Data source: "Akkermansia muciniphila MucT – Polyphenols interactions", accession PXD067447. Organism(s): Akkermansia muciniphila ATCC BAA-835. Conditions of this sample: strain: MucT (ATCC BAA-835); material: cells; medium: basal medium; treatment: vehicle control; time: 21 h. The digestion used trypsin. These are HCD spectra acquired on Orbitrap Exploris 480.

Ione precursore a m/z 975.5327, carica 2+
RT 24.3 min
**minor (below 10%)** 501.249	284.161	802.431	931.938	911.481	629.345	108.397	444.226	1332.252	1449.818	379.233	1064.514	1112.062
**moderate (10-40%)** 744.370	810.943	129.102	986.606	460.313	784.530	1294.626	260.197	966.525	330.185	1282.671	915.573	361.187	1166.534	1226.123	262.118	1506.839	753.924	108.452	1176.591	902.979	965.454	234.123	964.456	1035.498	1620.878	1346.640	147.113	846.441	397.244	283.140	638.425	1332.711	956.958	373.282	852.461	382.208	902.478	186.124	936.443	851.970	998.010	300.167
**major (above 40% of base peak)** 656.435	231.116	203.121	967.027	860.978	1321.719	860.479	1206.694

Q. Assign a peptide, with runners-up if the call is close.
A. MVVNGKDGYAMKPVSILK
Estimated confidence: near certain, 99%
Next best: none found

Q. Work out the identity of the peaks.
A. 129.102 -> y1-18, 147.113 -> y1, 186.124 -> int(GK), 203.121 -> a2, 231.116 -> b2, 260.197 -> y2, 284.161 -> int(PVS), 300.167 -> int(NGK), 330.185 -> b3, 373.282 -> y3, 397.244 -> int(PVSI), 444.226 -> b4, 460.313 -> y4, 501.249 -> b5, 629.345 -> b6, 638.425 -> y6-18, 656.435 -> y6, 744.370 -> b7, 753.924 -> y14^2, 784.530 -> y7, 802.431 -> y15-17^2, 810.943 -> y15^2, 851.970 -> y16-17^2, 860.479 -> y16^2, 860.978 -> y16^2 iso1, 902.478 -> b17^2, 902.979 -> b17^2 iso1, 915.573 -> y8, 964.456 -> b9, 965.454 -> b9 iso1, 966.525 -> prec-18^2, 967.027 -> prec-17^2, 986.606 -> y9, 1035.498 -> b10, 1166.534 -> b11, 1206.694 -> y11, 1294.626 -> b12, 1321.719 -> y12, 1449.818 -> y13, 1506.839 -> y14, 1620.878 -> y15

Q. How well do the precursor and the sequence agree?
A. The mass error is +1.5 ppm, as the calculated m/z is 975.5312.

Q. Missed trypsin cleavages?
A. It contains 1, located after K6.

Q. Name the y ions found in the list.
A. y1, y2, y3, y4, y6, y7, y8, y9, y11, y12, y13, y14, y15 and y16.